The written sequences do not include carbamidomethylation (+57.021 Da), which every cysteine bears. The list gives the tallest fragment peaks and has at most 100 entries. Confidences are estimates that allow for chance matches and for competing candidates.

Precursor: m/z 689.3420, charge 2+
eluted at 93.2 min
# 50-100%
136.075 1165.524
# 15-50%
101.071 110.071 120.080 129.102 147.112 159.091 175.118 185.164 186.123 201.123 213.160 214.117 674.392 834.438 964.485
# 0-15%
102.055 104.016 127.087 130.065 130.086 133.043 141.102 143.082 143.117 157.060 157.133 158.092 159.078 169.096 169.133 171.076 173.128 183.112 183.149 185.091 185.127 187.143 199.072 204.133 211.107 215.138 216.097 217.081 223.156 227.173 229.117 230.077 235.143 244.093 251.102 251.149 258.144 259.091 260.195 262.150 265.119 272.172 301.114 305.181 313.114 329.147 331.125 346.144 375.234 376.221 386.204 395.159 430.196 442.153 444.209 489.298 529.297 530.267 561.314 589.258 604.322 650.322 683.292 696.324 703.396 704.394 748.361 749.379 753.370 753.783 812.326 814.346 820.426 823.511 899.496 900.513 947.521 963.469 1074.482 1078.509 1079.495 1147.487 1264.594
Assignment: IVSDCELWLSR
Confidence: 98%
Alternatives: nothing close
Molecular formula: C60H96N16O19S | Monoisotopic mass: 1376.6758 Da | Precursor error: -4.6 ppm | From protein: Pyridoxal-dependent decarboxylase domain-containing protein 1 (MEDL_21989, A0A8S3RI47) | Organism: Mytilus edulis | Order not shown by the fragments: C5-E6
Ion assignments: y9 (1165.524), a2 (185.164), b2 (213.160), Imm-W (159.091), y1 (175.118), y5 (674.392), y2 (262.150), y4 (561.314), Imm-E (102.055), y8 (1078.509), y7 (963.469), Imm-C(cam) (133.043), y10 (1264.594), y3 (375.234), y1-NH3 (158.092)
Probably co-isolated: VNDTIMVDIATGK, 2+, precursor 688.86. Ions: y1 (147.112), y2 (204.133), b2 (214.117), y3 (305.181), b3 (329.147), y4 (376.221), y5 (489.298), y7 (703.396), y8 (834.438), y9 (947.521)

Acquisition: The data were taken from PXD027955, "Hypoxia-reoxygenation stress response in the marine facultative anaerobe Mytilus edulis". The origin of the sample is Mytilus edulis. Recorded for this sample: material: digestive gland mitochondria; extract: phosphoprotein enrichment; treatment: hypoxia-reoxygenation (10 min anoxia, 15 min reoxygenation). Proteins were subjected to digestion with trypsin. Analysis was carried out on Q Exactive.